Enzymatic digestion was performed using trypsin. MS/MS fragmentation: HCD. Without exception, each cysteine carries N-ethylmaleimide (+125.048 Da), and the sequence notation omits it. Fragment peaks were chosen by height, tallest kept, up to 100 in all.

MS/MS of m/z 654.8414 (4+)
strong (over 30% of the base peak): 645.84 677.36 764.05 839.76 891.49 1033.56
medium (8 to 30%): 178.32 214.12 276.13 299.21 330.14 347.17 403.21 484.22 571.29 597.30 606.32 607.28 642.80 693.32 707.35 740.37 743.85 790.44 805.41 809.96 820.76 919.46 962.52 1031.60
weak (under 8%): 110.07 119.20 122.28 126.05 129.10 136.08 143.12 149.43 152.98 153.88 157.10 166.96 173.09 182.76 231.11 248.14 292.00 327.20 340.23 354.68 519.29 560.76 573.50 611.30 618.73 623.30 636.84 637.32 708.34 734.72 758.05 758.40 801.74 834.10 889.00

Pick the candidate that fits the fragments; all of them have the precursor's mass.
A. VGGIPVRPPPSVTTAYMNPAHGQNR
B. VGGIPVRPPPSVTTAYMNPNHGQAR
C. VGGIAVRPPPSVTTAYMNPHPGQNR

C, i.e. VGGIAVRPPPSVTTAYMNPHPGQNR. The counts of b and y ions that match are 8 for A, 7 for B and 20 for C.

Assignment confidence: 99%
Fragment annotation: 764.05 y21+++ | 839.76 y24+++ | 571.29 y5 | 820.76 y23+++ | 805.41 y7 | 743.85 y13++ | 607.28 y10++ | 740.37 y20+++ | 299.21 a4 | 214.12 b3 | 642.80 y11++ | 693.32 y12++ | 1031.60 b11 | 707.35 y19+++ | 403.21 y7++ | 919.46 y8 | 801.74 y22+++ | 136.08 imm. Y | 157.10 b2 | 327.20 b4 | 354.68 y6++ | 708.34 y6 | 129.10 a2 | 110.07 imm. H